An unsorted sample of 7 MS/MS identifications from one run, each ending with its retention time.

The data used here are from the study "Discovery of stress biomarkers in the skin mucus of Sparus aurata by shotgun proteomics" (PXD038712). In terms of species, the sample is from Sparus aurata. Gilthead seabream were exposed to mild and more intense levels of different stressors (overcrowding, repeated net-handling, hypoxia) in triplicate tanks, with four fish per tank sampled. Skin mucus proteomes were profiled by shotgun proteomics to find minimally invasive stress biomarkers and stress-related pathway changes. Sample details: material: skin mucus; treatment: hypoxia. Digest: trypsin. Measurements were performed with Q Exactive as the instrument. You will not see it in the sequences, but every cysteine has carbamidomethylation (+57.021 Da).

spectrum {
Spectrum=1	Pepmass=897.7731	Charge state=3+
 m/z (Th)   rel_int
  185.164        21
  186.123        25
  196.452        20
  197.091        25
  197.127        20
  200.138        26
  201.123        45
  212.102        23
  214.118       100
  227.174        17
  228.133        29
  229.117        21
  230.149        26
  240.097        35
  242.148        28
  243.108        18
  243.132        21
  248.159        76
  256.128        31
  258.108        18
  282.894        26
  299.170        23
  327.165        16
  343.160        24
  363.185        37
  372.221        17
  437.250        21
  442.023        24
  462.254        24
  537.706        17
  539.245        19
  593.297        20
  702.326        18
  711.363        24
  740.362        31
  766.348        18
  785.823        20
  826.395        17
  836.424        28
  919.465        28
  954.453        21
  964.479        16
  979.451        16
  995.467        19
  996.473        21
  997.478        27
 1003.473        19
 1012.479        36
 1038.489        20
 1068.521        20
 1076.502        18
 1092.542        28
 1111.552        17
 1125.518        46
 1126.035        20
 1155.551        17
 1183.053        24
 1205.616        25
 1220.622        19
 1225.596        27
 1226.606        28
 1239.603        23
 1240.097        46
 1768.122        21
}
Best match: VNLDNLDGRVEVNQEQQFMVDTK
Conf.: very high, 99%
Other possibilities: none in contention
Annotated peaks:
186.123,a2
197.091,b2-NH3
214.118,b2
230.149,y2-H2O
248.159,y2
343.160,internal NLD
363.185,y3
462.254,y4
539.245,b5-NH3
593.297,y5
740.362,y6
954.453,y16 2+
979.451,y8-NH3
996.473,y8
1003.473,y17-NH3 2+
1068.521,y18 2+
1125.518,y9
1183.053,y20 2+
1239.603,y21 2+
1240.097,y21 2+ iso1
Retention time: 157.2 min

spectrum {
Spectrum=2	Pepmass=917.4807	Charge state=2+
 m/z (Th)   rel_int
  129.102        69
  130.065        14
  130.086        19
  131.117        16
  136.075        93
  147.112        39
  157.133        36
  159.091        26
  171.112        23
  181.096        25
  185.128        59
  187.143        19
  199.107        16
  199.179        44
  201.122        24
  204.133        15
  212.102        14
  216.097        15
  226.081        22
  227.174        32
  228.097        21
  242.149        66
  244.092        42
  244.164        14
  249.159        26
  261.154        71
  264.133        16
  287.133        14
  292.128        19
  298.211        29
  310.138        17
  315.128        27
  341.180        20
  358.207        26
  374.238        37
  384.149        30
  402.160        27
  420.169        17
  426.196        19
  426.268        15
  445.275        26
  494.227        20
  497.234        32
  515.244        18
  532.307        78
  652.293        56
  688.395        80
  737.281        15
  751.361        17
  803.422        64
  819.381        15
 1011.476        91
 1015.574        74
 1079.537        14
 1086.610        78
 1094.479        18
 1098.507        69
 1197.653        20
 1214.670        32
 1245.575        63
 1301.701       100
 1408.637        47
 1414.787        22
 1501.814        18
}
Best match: SSSASLSQAVLDGVSALGGK
Conf.: very high, 99%
Other possibilities: none in contention
Annotated peaks:
129.102,y1-H2O
130.086,y1-NH3
147.112,y1
157.133,internal AL-CO
171.112,internal AV
185.128,internal AL
201.122,internal SL
204.133,y2
216.097,internal SQ
242.149,internal ALG
244.092,b3-H2O
261.154,y3
287.133,internal SQA
315.128,b4-H2O
374.238,y4
402.160,b5-H2O
420.169,b5
445.275,y5
515.244,b6-H2O
532.307,y6
688.395,y8
803.422,y9
819.381,b9
1015.574,y11
1086.610,y12
1214.670,y13
1301.701,y14
1414.787,y15
1501.814,y16
Retention time: 138.7 min

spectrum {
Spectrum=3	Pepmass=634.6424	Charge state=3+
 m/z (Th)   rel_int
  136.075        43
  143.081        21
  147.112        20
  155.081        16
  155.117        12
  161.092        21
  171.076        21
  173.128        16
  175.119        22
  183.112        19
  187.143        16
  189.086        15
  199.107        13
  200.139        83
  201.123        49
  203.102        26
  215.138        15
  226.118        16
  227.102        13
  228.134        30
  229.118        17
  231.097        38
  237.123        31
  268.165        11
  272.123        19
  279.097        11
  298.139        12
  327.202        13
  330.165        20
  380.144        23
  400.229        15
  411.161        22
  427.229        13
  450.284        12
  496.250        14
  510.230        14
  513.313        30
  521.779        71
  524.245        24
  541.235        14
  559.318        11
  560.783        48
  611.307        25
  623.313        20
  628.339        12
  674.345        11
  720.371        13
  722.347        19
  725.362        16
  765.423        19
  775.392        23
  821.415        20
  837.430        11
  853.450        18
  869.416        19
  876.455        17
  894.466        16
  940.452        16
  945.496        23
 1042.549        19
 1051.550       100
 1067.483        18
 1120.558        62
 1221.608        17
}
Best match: STTYDITPEETVDRFK
Conf.: very high, 99%
Other possibilities: none in contention
Annotated peaks:
136.075,Y immonium
147.112,y1
161.092,a2
171.076,b2-H2O
189.086,b2
272.123,b3-H2O
330.165,internal DIT
380.144,internal TYD
450.284,y3
560.783,y9 2+
611.307,y10 2+
725.362,y12 2+
765.423,y6
876.455,y7-H2O
894.466,y7
1120.558,y9
1221.608,y10
Retention time: 83.6 min

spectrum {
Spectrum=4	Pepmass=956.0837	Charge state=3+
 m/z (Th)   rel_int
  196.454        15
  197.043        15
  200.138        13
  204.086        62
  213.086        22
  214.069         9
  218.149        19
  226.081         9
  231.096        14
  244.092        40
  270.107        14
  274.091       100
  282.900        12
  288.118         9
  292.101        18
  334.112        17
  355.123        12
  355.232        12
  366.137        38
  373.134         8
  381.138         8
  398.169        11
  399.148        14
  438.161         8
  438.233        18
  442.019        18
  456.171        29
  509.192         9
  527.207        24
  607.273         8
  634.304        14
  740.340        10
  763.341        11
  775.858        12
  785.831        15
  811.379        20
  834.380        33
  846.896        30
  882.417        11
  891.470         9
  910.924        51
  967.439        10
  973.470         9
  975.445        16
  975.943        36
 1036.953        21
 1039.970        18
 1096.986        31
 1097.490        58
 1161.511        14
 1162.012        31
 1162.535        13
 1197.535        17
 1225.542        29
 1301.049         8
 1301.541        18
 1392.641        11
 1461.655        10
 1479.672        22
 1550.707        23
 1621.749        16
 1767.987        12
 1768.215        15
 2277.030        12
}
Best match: ETGEGAENEEGAAAASTEEAKAEGTEEAK
Conf.: very high, 99%
Other possibilities: none in contention
Annotated peaks:
200.138,y2-H2O
213.086,b2-H2O
218.149,y2
226.081,internal EN-H2O
231.096,b2
244.092,internal EN
270.107,b3-H2O
288.118,b3
355.123,internal ENE-H2O
373.134,internal ENE
399.148,b4-H2O
456.171,b5-H2O
527.207,b6-H2O
634.304,y6
740.340,y14 2+
763.341,y7
775.858,y15 2+
811.379,y16 2+
834.380,y8
846.896,y17 2+
882.417,y18 2+
910.924,y19 2+
975.445,y20 2+
975.943,y20 2+ iso1
1039.970,y21 2+
1096.986,y22 2+
1097.490,y22 2+ iso1
1161.511,y23 2+
1162.012,y23 2+ iso1
1225.542,y25 2+
1392.641,y13
1461.655,y14-H2O
1479.672,y14
1550.707,y15
1621.749,y16
Retention time: 44.3 min

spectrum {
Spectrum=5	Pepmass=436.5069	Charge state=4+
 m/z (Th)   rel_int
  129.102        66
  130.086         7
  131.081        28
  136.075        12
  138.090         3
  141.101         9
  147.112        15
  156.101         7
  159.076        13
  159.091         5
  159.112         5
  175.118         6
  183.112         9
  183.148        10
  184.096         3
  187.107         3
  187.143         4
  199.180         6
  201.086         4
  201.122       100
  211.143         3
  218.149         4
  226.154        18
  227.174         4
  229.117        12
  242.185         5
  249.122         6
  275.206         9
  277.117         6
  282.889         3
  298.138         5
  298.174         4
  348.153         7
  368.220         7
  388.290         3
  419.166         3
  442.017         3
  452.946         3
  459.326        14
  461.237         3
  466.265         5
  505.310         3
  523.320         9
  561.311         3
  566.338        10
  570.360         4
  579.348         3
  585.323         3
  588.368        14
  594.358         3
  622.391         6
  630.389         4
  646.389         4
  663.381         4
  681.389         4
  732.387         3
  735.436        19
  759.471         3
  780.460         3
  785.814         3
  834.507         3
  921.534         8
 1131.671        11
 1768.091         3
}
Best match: DLSAPKPLSVFEALKK
Conf.: very high, 99%
Other possibilities: none in contention
Annotated peaks:
129.102,y1-H2O
130.086,y1-NH3
131.081,internal SA-CO
147.112,y1
159.076,internal SA
159.112,internal SV-CO
183.148,internal PL-CO
187.107,internal SV
201.086,internal EA
201.122,a2
211.143,internal PL
226.154,internal PK
229.117,b2
242.185,internal LK
249.122,internal FE-CO
275.206,y2
277.117,internal FE
298.138,b3-H2O
298.174,internal PLS
348.153,internal FEA
368.220,y6 2+
388.290,y3
452.946,y12 3+
459.326,y4
461.237,internal FEAL
523.320,internal PKPLS
566.338,y10 2+
570.360,y5-H2O
588.368,y5
622.391,internal PKPLSV
630.389,y11 2+
735.436,y6
834.507,y7
921.534,y8
1131.671,y10
Retention time: 118.8 min

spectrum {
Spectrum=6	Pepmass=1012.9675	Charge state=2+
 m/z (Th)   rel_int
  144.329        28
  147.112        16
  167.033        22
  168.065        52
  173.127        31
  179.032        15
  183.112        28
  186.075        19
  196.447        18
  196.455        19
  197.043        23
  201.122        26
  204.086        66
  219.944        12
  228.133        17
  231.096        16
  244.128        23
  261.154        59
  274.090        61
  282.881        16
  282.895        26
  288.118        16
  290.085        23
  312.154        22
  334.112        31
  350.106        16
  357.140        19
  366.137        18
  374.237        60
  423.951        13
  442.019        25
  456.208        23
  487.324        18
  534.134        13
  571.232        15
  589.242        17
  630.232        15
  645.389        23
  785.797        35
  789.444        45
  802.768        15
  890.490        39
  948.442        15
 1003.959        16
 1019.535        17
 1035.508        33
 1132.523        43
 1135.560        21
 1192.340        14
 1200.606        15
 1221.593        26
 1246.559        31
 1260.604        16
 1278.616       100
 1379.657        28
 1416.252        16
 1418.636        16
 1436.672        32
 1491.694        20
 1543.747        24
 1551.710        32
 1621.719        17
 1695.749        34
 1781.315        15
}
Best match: VTEGSDGTGSDETGSGTLLNK
Conf.: very high, 99%
Other possibilities: none in contention
Annotated peaks:
147.112,y1
173.127,a2
183.112,b2-H2O
201.122,b2
228.133,internal LN
231.096,internal TE
244.128,y2-NH3
261.154,y2
288.118,internal TEG
312.154,b3-H2O
374.237,y3
456.208,b5-H2O
487.324,y4
571.232,b6-H2O
589.242,b6
645.389,y6
789.444,y8
890.490,y9
1003.959,precursor-H2O 2+
1019.535,y10
1221.593,y12
1260.604,y13-H2O
1278.616,y13
1379.657,y14
1436.672,y15
1551.710,y16
1621.719,y17-NH3
1695.749,y18
Retention time: 42.9 min

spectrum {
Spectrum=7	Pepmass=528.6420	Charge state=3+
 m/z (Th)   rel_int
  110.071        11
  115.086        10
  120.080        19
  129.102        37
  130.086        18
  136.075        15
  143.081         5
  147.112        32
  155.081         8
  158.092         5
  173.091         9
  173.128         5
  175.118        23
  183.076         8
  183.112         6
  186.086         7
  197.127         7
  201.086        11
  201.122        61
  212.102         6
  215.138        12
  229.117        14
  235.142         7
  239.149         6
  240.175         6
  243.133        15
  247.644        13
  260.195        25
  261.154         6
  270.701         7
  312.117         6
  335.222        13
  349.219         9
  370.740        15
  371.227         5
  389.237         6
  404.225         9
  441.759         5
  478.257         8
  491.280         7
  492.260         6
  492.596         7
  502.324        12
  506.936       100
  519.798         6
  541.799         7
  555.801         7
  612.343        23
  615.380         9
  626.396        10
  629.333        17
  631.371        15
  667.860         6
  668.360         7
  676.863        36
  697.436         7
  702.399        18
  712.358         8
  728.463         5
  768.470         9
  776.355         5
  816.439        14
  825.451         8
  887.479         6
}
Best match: VRKLEAANAELELK
Conf.: very high, 99%
Other possibilities: none in contention
Annotated peaks:
120.080,b2-NH3 2+
129.102,y1-H2O
130.086,y1-NH3
147.112,y1
239.149,b2-NH3
240.175,b4-H2O 2+
260.195,y2
349.219,b6 2+
371.227,y3-H2O
389.237,y3
441.759,b8 2+
502.324,y4
541.799,b10 2+
626.396,b5
697.436,b6
702.399,y6
768.470,b7
816.439,y7
887.479,y8
Retention time: 59.7 min